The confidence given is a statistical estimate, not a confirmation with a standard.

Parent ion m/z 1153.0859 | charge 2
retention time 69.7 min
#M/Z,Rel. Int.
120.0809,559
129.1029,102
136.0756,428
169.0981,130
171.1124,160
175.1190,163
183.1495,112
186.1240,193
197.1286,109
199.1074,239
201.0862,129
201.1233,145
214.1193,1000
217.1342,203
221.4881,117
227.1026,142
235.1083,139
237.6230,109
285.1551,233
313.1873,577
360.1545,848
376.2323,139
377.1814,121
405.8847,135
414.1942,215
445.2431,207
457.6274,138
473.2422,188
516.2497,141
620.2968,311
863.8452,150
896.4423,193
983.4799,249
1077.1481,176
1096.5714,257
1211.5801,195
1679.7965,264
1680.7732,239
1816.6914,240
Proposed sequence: VNVAELPEEIDISTYIEQSR
Confidence: 0.90
Monoisotopic mass: 2304.1485 Da; Precursor error: +3.8 ppm; Cleavage: one end was not made by the enzyme
Ions assigned:
b2+ 214.12
b3+ 313.19
imm. Y 136.08
y14+ 1679.80
y9+ 1096.57
y8+ 983.48
int NVA 285.16
y10+ 1211.58
y7+ 896.44
a2+ 186.12
y1+ 175.12

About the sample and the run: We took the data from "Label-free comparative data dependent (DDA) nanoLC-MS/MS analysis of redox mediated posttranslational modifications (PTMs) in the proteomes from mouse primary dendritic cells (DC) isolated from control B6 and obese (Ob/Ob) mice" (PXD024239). Taxonomy: Mus musculus. Digestion enzyme: trypsin. The instrument used was Q Exactive HF.